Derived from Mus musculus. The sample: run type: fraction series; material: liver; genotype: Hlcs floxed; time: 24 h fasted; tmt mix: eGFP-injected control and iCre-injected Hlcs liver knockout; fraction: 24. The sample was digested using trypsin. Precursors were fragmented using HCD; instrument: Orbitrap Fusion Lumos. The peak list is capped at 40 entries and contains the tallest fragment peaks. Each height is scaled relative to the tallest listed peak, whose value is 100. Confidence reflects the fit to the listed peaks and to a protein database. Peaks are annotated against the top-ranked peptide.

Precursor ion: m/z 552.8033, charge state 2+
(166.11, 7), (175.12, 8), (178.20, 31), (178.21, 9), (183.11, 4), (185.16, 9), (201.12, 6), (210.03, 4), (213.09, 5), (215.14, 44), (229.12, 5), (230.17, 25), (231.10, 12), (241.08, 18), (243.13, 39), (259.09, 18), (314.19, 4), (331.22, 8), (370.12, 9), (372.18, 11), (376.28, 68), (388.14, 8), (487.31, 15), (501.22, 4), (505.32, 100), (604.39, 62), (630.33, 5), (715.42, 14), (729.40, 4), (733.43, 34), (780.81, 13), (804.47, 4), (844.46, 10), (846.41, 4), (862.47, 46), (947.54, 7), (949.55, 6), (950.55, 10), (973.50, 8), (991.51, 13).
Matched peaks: 201.12 = EV-CO internal, 215.14 = a2, 229.12 = EV internal, 230.17 = tag ion, 231.10 = EE-CO internal, 241.08 = EE-H2O internal, 243.13 = b2, 259.09 = EE internal, 370.12 = EEE-H2O internal, 372.18 = b3, 376.28 = y1, 388.14 = EEE internal, 487.31 = y2-H2O, 501.22 = b4, 505.32 = y2, 604.39 = y3, 715.42 = y4-H2O, 733.43 = y4, 844.46 = y5-H2O, 862.47 = y5, 973.50 = y6-H2O, 991.51 = y6
First choice: LEEEVEK(tmt) (good)
Modifications: a TMT 6/10/11-plex tag on K7; Formula: C45[13C]4H82N9[15N]O18; Calculated monoisotopic mass: 1103.5913 Da; Bond coverage: 6 of 6; Observed mass: 1103.592 Da; Order taken from the database: none